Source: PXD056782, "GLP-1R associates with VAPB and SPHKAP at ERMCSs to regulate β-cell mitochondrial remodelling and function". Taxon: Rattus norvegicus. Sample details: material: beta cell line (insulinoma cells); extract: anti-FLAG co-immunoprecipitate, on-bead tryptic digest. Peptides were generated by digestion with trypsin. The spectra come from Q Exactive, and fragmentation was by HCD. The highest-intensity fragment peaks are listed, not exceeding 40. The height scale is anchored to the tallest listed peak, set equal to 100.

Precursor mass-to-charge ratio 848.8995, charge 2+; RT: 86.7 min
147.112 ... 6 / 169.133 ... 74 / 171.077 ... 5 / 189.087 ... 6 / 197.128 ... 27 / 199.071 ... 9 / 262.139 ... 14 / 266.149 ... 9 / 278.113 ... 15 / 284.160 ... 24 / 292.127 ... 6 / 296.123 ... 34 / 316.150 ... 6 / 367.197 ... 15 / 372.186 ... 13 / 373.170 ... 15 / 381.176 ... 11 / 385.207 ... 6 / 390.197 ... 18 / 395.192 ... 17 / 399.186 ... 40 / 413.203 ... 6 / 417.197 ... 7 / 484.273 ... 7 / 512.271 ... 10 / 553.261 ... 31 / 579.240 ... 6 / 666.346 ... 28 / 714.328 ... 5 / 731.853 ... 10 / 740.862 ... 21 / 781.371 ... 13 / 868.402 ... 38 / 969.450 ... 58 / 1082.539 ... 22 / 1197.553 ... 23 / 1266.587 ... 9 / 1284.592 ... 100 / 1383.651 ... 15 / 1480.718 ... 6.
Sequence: ESPVSDLTSDLYQDK
Probability: 0.99
Mods: none
Monoisotopic mass: 1695.7839 Da
Error: +0.3 ppm
Intensity explained: 92%
Cleavages seen: 13 of 14
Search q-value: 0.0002
Protein match: Microtubule-associated protein 1B (Map1b, P15205)
Protein positions: 1435-1449
Observed mass: 1695.784 Da
What each peak is: 1284.59 (y11) | 169.13 (internal PV-CO) | 969.45 (y8) | 399.19 (internal PVSD) | 868.40 (y7) | 296.12 (b3-H2O) | 553.26 (y4) | 666.35 (y5) | 197.13 (internal PV) | 284.16 (internal SPV) | 1197.55 (y10) | 1082.54 (y9) | 740.86 (y13++) | 390.20 (y3) | 395.19 (b4-H2O) | 373.17 (y3-NH3) | 1383.65 (y12) | 262.14 (y2) | 372.19 (y3-H2O) | 781.37 (y6) | 512.27 (internal PVSDL) | 731.85 (y13-H2O++) | 266.15 (internal SPV-H2O) | 1266.59 (y11-H2O) | 199.07 (b2-H2O) | 417.20 (internal SDLT) | 316.15 (internal SDL) | 189.09 (a2) | 147.11 (y1) | 1480.72 (y13) | 292.13 (internal YQ) | 413.20 (b4) | 385.21 (a4)